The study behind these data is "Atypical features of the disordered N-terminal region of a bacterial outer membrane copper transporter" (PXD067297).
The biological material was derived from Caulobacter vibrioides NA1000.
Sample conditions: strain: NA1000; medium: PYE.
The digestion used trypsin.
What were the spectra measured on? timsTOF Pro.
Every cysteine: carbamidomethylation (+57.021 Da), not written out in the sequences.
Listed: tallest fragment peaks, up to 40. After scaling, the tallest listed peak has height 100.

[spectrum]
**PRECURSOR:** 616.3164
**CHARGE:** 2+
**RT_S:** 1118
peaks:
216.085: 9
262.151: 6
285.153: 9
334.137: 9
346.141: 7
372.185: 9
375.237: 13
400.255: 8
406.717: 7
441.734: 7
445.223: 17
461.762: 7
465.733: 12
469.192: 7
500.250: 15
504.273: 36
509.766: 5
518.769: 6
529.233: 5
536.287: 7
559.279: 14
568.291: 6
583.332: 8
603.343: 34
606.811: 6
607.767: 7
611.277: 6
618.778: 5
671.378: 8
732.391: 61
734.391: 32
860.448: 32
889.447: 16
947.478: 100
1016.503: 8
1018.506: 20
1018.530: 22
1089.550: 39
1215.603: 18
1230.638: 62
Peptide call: AAAASQEVELSR, 99%
Modifications: none; Molecular formula: C50H86N16O20; Calculated monoisotopic mass: 1230.6204 Da; Precursor mass error: -1.8 ppm; Share of listed intensity explained: 56%; Bond coverage: 9 of 11; Source protein: TonB accessory protein exbB (exbB, A0A0H3CAE9); Location: 156-167; Species: Caulobacter vibrioides; Specificity: one end was not made by the enzyme
Marked peaks: y2+ 262.151, b4+ 285.153, b5+ 372.185, y3+ 375.237, y8-NH3++ 465.733, b6+ 500.250, y4+ 504.273, y9++ 509.766, y5+ 603.343, b7-H2O+ 611.277, y6+ 732.391, y7+ 860.448, y8+ 947.478, y9+ 1018.506, y10+ 1089.550